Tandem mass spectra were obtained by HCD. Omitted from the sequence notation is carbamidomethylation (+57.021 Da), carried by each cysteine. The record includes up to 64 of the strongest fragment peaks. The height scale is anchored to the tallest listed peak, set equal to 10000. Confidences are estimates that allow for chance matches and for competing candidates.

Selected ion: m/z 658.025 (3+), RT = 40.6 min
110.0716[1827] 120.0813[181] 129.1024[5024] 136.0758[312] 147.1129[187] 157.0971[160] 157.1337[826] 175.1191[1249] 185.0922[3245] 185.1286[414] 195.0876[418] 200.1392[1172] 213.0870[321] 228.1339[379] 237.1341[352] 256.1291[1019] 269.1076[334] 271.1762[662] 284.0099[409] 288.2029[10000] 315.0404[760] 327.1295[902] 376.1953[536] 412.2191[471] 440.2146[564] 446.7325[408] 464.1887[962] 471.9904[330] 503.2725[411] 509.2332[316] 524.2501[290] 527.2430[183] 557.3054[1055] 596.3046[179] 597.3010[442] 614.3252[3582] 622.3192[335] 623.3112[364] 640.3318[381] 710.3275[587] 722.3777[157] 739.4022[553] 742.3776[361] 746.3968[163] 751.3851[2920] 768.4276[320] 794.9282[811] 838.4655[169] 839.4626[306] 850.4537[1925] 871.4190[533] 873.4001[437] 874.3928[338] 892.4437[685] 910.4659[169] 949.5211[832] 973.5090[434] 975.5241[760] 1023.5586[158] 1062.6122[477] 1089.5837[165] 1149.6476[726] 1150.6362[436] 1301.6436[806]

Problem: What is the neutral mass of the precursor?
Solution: The calculation (m/z − 1.00728) × 3 returns 1971.053 Da.

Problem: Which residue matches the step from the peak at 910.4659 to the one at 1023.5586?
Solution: The separation is 113.0927, consistent with leucine or isoleucine (L/I) at residue mass 113.0841.

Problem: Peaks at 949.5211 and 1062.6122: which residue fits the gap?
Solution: Gap 113.0911: leucine or isoleucine (L/I), residue mass 113.0841.

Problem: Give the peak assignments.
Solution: {"110.0716": "immonium H", "175.1191": "y1", "195.0876": "int(HG)", "200.1392": "int(AK)", "228.1339": "int(NL)", "237.1341": "int(VH)", "271.1762": "y2-NH3", "288.2029": "y2", "327.1295": "int(GPGD)", "376.1953": "y7++", "446.7325": "b9-H2O++", "503.2725": "b10-H2O++", "557.3054": "y5", "597.3010": "y6-NH3", "614.3252": "y6", "751.3851": "y7", "850.4537": "y8", "910.4659": "b9", "949.5211": "y9", "1023.5586": "b10", "1062.6122": "y10", "1149.6476": "y11"}

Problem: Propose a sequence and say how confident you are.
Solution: (+43.01)-AAAKPNNLSLVVHGPGDLR (90%)

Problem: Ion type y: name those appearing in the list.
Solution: y1, y2, y5, y6, y7, y8, y9, y10 and y11.